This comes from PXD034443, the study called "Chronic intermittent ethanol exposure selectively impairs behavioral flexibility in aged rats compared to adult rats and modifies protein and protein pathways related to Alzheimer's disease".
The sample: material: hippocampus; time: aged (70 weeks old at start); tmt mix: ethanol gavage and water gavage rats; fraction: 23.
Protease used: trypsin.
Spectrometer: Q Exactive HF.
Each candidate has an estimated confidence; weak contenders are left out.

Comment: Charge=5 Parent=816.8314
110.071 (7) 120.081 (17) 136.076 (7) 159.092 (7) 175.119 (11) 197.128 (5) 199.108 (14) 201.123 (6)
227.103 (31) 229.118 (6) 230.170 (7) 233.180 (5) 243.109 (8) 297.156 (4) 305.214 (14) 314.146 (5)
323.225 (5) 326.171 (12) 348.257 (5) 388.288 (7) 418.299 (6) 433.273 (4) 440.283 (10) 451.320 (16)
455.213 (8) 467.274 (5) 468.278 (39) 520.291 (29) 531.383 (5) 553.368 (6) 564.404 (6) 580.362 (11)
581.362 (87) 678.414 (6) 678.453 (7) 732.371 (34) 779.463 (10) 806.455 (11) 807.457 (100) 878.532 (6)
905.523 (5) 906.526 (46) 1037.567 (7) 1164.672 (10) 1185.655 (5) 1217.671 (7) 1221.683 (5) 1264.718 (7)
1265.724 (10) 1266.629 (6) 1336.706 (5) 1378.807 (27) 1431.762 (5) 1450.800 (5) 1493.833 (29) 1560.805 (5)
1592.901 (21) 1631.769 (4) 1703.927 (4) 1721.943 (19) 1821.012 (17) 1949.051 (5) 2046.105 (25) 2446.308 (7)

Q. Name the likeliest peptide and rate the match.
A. (+304.21)-YLPEVMGDGLANQINNPEVEVDITK(+304.21)PDMTIR
Probability: 0.99

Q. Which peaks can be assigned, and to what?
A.
136.076: imm. Y
175.119: y1
199.108: internal PE-CO
201.123: internal EV-CO
227.103: internal PE
229.118: internal EV
243.109: internal NQ
305.214: cleaved tag
314.146: internal ANQ
326.171: internal PEV
440.283: a1
455.213: internal PEVE
468.278: b1
520.291: y4
553.368: a2
581.362: b2
678.414: b3
732.371: y6
779.463: a4
807.457: b4
878.532: a5
906.526: b5
1037.567: b6
1164.672: y7
1265.724: y8
1266.629: b9
1378.807: y9
1493.833: y10
1592.901: y11
1703.927: y12-H2O
1721.943: y12
1821.012: y13

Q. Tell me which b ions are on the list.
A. b1, b2, b3, b4, b5, b6 and b9.

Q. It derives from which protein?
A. Glypican-1 (Gpc1, P35053), residues 424 to 454.